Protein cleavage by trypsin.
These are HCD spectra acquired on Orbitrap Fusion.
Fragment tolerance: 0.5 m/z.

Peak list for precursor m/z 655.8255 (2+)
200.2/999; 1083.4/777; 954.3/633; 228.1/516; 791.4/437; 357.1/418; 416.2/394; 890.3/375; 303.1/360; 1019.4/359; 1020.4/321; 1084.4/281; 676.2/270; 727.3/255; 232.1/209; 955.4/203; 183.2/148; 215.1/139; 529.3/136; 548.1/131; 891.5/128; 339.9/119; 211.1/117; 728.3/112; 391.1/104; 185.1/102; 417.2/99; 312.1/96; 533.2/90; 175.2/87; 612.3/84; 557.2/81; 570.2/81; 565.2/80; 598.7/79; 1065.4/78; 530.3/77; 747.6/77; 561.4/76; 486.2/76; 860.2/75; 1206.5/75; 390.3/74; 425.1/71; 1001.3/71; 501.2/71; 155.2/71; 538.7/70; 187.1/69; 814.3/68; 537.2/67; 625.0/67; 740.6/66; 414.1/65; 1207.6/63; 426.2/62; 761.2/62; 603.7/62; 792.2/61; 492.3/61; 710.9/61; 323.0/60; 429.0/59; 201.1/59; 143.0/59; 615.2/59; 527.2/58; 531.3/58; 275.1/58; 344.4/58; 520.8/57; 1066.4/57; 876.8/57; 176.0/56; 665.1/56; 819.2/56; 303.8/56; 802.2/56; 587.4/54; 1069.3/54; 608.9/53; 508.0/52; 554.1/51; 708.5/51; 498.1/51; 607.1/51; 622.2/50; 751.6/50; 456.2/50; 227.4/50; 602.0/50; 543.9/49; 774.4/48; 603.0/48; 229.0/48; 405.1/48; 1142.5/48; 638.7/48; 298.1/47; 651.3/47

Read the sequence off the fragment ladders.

Precursor (2+) at m/z 655.8255: neutral mass 1309.636 Da.

Starting from water plus a proton (19.018), the y series reads from the C-terminus:
y1 175.2: +156.2 = R
y2 232.1: +56.9 = G
y3 303.1: +71.0 = A
y4 416.2: +113.1 = L/I
y5 529.3: +113.1 = L/I
y6 676.2: +146.9 = tentatively F, or M(+15.99)
y7 791.4: +115.2 = D
y8 954.3: +162.9 = Y
y9 1083.4: +129.1 = E
Going from the last y ion to the whole peptide (MH+): 227.2 = a gap that fits A + R, or K/Q + V, or L/I + N (order open)

The b-ion series, read from the N-terminus, with a start of 1.007 (one proton):
b2 228.1: +227.1 = a gap that fits A + R, or K/Q + V, or L/I + N (order open)
b3 357.1: +129.0 = E

Reading, N- to C-terminus: (227.1 Da)EYD(146.9 Da)LLAGR (unresolved stretches are given as masses). I and L are not distinguished.

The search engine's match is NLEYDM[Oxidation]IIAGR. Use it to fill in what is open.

- NL: calculated 227.127, observed 227.1
- M[Oxidation]: calculated 147.035, observed 146.9
Its calculated mass is 1309.634 Da, and the precursor gives 1309.636.

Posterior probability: 99%
Assignments: y1+ at 175.2 | y2+ at 232.1 | y3+ at 303.1 | y4+ at 416.2 | y5+ at 529.3 | y6+ at 676.2 | y7+ at 791.4 | y8+ at 954.3 | y9+ at 1083.4 | b2+ at 228.1 | b3+ at 357.1 | y2-NH3+ at 215.1 | y9-H2O+ at 1065.4 | y9-H2O++ at 533.2 | b2-NH3+ at 211.1 | a2+ at 200.2 | a4+ at 492.3 | y4+ isotope at 417.2 | y7+ isotope at 792.2 | y8+ isotope at 955.4 | y9+ isotope at 1084.4